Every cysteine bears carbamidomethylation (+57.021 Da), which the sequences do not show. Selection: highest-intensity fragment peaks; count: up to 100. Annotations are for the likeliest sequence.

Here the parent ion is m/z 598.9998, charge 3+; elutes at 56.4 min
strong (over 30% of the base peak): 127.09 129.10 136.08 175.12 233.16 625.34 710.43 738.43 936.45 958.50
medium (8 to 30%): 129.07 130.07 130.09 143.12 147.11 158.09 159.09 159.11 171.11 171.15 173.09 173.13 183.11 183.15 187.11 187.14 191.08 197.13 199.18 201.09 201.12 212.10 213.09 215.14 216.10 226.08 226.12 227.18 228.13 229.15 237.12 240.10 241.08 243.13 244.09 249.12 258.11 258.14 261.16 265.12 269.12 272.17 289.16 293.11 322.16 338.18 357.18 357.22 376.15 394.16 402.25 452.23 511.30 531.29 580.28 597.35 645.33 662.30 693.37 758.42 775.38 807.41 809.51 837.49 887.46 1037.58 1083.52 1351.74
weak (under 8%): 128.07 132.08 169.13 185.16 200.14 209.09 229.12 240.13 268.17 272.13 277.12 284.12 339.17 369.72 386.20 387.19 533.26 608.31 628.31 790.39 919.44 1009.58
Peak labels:
- 175.12: y1 +R
- 289.16: y3 +GG
- 402.25: y4 +I
- 531.29: y5 +E
- 645.33: y6 +N
- 758.42: y7 +L
- 887.46: y8 +E
- 958.50: y9 +A
- 357.22: b3 +RLS
- 511.30: b5 +PG
- 625.34: b6 +N
- 738.43: b7 +L
- 369.72: b7²⁺
- 837.49: b8 +V
- 1037.58: b10 +AE
- 158.09: y1-NH3
- 272.13: y3-NH3
- 628.31: y6-NH3
- 127.09: b2-NH3²⁺
- 608.31: b6-NH3
- 597.35: a6
- 710.43: a7
- 1009.58: a10
- 228.13: IGG internal
- 269.12: PGN internal
- 339.17: ELN-H2O internal
- 357.18: ELN internal
Peptide: RLSPGNLVAELNEIGGR (99%)
PTMs: none; Elemental formula: C76H131N25O25; Precursor neutral mass: 1793.978 Da; Stretches of unproven order: R1-S3, P4-G5

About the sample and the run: Proteolysis: trypsin. Fragmented using HCD.